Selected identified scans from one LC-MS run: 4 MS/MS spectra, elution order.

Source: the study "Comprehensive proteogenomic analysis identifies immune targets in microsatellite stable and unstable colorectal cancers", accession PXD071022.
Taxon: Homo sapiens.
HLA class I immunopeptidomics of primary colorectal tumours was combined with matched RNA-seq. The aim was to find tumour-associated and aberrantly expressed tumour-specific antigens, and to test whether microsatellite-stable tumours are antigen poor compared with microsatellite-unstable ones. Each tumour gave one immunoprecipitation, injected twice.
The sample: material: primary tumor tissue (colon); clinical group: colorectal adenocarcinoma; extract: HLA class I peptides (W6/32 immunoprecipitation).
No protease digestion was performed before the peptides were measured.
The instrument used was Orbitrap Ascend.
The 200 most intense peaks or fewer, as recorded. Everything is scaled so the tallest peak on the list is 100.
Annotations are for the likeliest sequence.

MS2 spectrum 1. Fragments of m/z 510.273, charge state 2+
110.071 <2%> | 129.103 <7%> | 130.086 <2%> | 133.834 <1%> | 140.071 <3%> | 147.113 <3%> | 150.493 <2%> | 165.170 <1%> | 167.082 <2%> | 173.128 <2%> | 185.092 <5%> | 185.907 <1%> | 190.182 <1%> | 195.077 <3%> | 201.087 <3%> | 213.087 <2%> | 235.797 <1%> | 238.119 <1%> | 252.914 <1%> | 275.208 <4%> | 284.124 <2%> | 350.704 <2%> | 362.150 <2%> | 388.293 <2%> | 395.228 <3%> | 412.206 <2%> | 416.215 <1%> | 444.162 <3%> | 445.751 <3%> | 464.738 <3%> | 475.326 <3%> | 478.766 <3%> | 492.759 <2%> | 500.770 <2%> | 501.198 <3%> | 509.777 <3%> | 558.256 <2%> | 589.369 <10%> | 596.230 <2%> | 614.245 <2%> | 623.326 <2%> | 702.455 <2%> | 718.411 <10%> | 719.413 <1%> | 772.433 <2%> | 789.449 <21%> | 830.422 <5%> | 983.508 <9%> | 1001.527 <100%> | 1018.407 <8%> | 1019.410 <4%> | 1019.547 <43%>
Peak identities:
147.113 → y1
275.208 → y2
388.293 → y3
475.326 → y4
589.369 → y5
718.411 → y6
789.449 → y7
395.228 → y7++
445.751 → y8++
129.103 → y1-H2O
130.086 → y1-NH3
350.704 → y6-H2O++
213.087 → b2-H2O
284.124 → b3-H2O
614.245 → b6-H2O
719.413 → y6 isotope
Assignment: ETAENSLKK
Reliability: 99%
Modifications: none
Elemental formula: C42H74N12O17
Matched intensity: 24%
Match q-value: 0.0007
Protein match: Heat shock protein 105 kDa (HSPH1, Q92598)
Species: Homo sapiens

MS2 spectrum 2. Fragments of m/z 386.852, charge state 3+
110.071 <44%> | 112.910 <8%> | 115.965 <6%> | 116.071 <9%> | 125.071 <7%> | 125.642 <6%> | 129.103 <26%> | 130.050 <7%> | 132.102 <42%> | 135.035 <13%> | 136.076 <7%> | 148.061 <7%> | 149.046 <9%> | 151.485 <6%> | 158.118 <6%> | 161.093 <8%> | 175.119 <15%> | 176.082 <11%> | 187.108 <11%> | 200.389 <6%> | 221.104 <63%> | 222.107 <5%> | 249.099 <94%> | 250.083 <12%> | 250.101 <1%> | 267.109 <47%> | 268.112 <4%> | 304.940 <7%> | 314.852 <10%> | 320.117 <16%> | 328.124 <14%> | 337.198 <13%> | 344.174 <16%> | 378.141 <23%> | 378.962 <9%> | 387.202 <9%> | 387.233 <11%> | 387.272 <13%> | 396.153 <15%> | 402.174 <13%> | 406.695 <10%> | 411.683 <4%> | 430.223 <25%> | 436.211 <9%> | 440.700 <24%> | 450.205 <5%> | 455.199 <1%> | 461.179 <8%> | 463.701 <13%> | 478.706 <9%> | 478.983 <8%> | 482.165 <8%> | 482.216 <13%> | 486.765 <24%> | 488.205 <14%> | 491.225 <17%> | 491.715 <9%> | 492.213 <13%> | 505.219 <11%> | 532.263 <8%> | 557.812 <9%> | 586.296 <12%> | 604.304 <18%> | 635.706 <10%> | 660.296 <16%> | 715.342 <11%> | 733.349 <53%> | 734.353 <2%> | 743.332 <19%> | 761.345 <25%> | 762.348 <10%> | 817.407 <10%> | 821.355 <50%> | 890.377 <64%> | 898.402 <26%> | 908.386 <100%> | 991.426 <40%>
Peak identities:
132.102 → y1
267.109 → b2
396.153 → b3
463.701 → b8++
378.141 → b3-H2O
821.355 → b7-H2O
908.386 → b8-H2O
505.219 → b9-H2O++
110.071 → imm H
268.112 → b2 isotope
Assignment: EHETGRESTL
Reliability: 99%
Modifications: none
Elemental formula: C46H75N15O20
Matched intensity: 26%
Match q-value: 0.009
Protein match: Small subunit processome component 20 homolog (UTP20, O75691)
Species: Homo sapiens

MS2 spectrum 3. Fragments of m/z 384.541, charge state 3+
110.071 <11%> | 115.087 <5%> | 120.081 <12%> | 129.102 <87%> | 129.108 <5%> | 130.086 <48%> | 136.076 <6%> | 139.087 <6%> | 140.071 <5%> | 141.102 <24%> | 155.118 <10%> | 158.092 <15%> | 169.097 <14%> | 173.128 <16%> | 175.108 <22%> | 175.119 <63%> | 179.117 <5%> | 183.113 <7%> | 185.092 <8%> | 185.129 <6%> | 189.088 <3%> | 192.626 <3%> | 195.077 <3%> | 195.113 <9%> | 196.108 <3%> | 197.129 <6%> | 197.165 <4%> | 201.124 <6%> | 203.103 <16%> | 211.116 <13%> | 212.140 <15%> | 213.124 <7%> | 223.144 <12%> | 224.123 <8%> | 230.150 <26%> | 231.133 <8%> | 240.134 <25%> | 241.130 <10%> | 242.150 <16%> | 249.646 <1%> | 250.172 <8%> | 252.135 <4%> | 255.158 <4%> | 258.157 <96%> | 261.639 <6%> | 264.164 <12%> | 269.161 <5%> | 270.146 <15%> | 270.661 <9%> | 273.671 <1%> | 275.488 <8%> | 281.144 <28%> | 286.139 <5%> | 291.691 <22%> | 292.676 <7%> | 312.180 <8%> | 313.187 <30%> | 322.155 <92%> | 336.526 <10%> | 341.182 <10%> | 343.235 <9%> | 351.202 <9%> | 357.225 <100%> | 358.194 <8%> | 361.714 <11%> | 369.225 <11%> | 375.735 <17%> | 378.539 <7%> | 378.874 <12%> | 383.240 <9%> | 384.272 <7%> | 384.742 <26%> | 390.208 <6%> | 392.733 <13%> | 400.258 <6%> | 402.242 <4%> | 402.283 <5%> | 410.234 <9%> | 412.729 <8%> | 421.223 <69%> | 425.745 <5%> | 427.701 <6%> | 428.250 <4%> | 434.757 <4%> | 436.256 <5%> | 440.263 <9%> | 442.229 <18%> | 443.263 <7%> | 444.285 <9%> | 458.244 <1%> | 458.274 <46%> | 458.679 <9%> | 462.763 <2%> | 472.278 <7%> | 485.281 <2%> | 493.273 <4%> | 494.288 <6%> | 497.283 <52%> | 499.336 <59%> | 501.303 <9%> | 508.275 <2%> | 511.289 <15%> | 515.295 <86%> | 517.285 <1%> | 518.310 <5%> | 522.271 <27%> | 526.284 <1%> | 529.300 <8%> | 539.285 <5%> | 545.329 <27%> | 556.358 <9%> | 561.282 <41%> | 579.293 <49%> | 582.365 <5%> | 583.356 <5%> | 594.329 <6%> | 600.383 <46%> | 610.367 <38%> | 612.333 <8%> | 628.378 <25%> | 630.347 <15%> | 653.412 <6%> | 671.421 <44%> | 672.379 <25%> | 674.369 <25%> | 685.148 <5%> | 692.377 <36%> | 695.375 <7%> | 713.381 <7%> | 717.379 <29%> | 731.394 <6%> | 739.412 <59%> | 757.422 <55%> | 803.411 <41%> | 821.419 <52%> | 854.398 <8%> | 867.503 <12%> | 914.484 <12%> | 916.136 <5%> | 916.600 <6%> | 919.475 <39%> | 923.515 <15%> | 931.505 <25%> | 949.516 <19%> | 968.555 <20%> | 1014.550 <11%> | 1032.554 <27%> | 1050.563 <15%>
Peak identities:
175.119 → y1
322.155 → y2
421.223 → y3
211.116 → y3++
522.271 → y4
261.639 → y4++
579.293 → y5
692.377 → y6
821.419 → y7
949.516 → y8
1050.563 → y9
203.103 → b2
630.347 → b6
731.394 → b7
158.092 → y1-NH3
258.157 → y2-CH4SO
357.225 → y3-CH4SO
179.117 → y3-CH4SO++
458.274 → y4-CH4SO
515.295 → y5-CH4SO
561.282 → y5-H2O
281.144 → y5-H2O++
628.378 → y6-CH4SO
674.369 → y6-H2O
757.422 → y7-CH4SO
803.411 → y7-H2O
931.505 → y8-H2O
1032.554 → y9-H2O
185.092 → b2-H2O
313.187 → b3-H2O
442.229 → b4-H2O
612.333 → b6-H2O
713.381 → b7-H2O
175.108 → a2
378.539 → parent-H2O+++
428.250 → int. KELG
472.278 → int. TKEL
Assignment: TTKELGTVM[Oxidation]R
Reliability: 99%
Modifications: oxidation on M9
Elemental formula: C47H86N14O17S
Matched intensity: 47%
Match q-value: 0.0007
Protein match: Calmodulin-1 (CALM1, P0DP23)
Species: Homo sapiens

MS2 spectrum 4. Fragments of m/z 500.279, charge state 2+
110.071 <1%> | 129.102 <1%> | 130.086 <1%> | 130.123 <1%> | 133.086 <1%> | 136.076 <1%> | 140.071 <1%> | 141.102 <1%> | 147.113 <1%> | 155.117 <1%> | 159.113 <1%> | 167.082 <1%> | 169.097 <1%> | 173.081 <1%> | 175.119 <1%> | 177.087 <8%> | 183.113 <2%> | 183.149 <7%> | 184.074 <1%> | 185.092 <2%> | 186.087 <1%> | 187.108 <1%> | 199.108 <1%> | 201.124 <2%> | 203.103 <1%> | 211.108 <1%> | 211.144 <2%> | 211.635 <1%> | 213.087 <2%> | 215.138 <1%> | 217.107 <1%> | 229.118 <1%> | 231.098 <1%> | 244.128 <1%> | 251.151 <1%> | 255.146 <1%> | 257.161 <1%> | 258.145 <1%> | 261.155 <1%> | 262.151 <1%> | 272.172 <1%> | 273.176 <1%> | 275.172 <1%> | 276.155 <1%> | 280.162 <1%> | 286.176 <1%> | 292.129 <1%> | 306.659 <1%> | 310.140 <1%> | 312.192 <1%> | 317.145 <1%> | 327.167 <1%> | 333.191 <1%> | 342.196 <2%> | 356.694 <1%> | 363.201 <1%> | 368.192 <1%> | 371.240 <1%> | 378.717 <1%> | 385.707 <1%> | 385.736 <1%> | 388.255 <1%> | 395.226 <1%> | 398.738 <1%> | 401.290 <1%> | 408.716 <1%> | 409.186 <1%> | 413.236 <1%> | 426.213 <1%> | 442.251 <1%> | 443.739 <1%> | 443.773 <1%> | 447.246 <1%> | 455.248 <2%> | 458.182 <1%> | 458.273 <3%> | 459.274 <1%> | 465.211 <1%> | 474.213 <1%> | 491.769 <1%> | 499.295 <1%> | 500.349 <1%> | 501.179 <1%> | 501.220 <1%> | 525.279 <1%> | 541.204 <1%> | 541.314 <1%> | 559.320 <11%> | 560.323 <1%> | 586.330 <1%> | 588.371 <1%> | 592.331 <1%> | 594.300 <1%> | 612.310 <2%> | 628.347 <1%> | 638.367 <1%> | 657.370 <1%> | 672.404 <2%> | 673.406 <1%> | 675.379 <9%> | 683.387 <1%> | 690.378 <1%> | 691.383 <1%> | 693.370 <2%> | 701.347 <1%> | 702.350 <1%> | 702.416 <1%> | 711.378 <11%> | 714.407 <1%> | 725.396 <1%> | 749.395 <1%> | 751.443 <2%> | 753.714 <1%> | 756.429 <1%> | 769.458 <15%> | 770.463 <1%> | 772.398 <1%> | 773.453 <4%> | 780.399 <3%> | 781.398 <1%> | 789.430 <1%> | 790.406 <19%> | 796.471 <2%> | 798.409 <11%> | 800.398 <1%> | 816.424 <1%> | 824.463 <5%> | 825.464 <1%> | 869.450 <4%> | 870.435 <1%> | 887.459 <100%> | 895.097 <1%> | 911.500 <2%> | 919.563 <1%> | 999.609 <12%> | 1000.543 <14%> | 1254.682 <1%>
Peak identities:
175.119 → y1
272.172 → y2
371.240 → y3
458.273 → y4
559.320 → y5
280.162 → y5++
672.404 → y6
769.458 → y7
231.098 → b2
255.146 → y2-NH3
541.314 → y5-H2O
751.443 → y7-H2O
213.087 → b2-H2O
310.140 → b3-H2O
203.103 → a2
491.769 → parent-NH3++
273.176 → y2 isotope
459.274 → y4 isotope
560.323 → y5 isotope
673.406 → y6 isotope
770.463 → y7 isotope
Assignment: ETPITSVPR
Reliability: 90%
Modifications: none
Elemental formula: C43H74N12O15
Matched intensity: 13%
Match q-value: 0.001
Protein match: GEM-interacting protein (GMIP, Q9P107)
Species: Homo sapiens
Further peaks fit a co-eluting peptide: IPDGRVSVSA, 2+, precursor 500.78. Ions: y2 177.087, b2 211.144, y3 276.155, b6 638.367, y7 675.379, b7 725.396, y8 790.406, b8 824.463, y9 887.459, b9 911.500